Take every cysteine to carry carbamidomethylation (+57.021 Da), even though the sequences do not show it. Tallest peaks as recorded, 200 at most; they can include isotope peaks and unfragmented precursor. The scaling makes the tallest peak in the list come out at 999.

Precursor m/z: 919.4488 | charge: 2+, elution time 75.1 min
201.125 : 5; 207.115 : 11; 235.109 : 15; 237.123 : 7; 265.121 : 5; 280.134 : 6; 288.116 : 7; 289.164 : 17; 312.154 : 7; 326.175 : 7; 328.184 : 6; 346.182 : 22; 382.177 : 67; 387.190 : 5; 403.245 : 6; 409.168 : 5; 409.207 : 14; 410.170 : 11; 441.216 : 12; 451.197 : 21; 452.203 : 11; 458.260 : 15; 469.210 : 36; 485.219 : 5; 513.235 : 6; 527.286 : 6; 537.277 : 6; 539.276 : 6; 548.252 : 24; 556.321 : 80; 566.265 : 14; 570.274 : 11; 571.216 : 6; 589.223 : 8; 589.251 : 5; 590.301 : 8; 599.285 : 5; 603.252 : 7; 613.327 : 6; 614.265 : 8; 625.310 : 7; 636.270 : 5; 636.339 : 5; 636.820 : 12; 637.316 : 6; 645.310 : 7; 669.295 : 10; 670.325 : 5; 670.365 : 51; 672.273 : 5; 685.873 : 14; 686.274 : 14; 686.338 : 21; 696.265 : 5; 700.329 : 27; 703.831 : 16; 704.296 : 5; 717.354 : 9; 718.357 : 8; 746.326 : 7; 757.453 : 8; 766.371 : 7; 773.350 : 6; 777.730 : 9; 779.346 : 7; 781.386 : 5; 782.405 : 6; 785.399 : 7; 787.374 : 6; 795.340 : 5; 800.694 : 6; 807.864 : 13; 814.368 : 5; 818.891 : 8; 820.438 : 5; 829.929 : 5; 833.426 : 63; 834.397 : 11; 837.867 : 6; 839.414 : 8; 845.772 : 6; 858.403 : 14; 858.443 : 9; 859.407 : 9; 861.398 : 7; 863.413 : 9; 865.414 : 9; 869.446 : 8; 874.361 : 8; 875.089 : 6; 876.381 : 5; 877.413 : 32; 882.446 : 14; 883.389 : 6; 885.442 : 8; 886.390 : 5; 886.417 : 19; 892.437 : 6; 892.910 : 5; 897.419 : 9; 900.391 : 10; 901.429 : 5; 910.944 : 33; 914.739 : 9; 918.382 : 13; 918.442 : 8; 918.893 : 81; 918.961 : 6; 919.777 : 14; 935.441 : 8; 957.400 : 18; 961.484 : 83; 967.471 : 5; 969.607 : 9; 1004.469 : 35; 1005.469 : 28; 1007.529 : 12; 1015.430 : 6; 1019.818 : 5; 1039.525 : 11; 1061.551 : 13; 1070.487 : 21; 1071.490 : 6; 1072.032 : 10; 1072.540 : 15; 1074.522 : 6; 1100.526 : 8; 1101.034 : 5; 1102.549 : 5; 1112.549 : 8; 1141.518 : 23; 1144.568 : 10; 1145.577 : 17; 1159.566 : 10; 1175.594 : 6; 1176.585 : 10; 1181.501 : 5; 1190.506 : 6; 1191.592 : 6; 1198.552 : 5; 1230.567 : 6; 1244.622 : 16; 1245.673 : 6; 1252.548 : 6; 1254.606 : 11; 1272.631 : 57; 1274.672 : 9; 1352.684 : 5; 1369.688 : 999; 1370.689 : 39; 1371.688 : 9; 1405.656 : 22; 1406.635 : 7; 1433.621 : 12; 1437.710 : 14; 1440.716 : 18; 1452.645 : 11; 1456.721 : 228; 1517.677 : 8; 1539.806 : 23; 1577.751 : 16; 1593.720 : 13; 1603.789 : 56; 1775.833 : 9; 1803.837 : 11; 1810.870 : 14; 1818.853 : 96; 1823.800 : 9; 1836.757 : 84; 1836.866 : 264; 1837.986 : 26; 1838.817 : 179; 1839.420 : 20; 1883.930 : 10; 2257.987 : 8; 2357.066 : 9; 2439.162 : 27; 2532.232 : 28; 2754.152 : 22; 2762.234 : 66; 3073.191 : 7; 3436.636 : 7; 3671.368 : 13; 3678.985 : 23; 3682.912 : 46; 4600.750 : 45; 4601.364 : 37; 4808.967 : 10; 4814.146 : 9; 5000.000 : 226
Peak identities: 207.115 [a(2)], 235.109 [b(2)], 289.164 [y(3)], 312.154 [int(PDV)], 346.182 [y(4)], 382.177 [b(3)], 409.207 [int(PPDV)], 441.216 [a(4)], 451.197 [b(4)-H2O], 452.203 [b(4)-H2O 13C], 469.210 [b(4)], 548.252 [b(5)-H2O], 556.321 [y(6)], 566.265 [b(5)], 636.820 [y(12)(2+)], 637.316 [y(12)(2+) 13C], 645.310 [b(6)-H2O], 670.365 [y(7)], 700.329 [int(PPDVQY)], 833.426 [y(8)], 877.413 [b(8)], 910.944 [precursor-NH3(2+)], 961.484 [y(9)], 1175.594 [y(11)], 1254.606 [y(12)-H2O], 1272.631 [y(12)], 1352.684 [y(13)-NH3], 1369.688 [y(13)], 1370.689 [y(13) 13C], 1371.688 [y(13) 13C2], 1456.721 [y(14)], 1603.789 [y(15)]
Best match: SFFSPPDVQYNPLGGGR
Assignment confidence: 0.99
Modifications: none
Mass error: +1.9 ppm
Backbone bonds with an ion: 11 of 16
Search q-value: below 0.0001
Measured neutral mass: 1836.883 Da
Order taken from the database: S1-F2, D7-V8, P12-L13, G15-R17

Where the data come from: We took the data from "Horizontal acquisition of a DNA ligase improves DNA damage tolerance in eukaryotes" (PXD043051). This sample is of Adineta vaga origin. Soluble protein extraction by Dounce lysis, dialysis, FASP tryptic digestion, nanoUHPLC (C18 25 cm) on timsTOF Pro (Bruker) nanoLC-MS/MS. Conditions of this sample: material: whole animal soluble protein extract. Enzyme used for proteolysis: trypsin. Instrument | timsTOF Pro.